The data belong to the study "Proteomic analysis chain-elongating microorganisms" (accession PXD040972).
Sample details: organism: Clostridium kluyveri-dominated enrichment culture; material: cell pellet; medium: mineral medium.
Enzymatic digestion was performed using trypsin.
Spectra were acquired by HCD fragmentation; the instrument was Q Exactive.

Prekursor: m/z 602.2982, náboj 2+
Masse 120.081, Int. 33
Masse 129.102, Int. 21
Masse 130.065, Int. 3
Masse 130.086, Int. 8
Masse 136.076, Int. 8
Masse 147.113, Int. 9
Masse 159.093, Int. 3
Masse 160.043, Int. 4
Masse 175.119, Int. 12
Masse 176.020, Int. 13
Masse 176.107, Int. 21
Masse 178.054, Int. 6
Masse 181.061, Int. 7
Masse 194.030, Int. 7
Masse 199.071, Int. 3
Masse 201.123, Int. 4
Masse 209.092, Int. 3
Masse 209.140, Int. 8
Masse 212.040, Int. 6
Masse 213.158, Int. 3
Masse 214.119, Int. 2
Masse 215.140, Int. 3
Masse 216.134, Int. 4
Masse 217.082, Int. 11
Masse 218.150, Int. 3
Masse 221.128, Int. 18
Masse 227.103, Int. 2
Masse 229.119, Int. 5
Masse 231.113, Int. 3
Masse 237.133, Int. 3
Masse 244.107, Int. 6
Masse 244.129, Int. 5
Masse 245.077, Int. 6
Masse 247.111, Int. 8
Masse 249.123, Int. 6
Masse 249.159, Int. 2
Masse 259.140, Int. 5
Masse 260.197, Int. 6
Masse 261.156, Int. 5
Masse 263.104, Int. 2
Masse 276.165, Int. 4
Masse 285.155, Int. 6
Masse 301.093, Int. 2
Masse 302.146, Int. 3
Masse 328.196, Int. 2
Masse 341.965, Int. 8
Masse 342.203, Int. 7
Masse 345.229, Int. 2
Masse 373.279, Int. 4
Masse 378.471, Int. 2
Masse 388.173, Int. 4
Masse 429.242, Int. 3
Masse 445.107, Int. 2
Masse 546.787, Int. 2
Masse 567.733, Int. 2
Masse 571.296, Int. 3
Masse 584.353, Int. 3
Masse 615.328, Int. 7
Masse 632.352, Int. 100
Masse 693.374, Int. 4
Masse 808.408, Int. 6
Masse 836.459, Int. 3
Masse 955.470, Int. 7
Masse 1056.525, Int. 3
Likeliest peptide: FTFDTTESKK
Reliability: 99%
Intensity explained: 25%; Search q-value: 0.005; Precursor neutral mass: 1202.582 Da; Order taken from the database: T5-K9
Peaks accounted for:
m/z 147.113: y1
m/z 693.374: y6
m/z 808.408: y7
m/z 955.470: y8
m/z 1056.525: y9
m/z 249.123: b2
m/z 129.102: y1-H2O
m/z 130.086: y1-NH3
m/z 231.113: b2-H2O
m/z 221.128: a2
m/z 120.081: imm F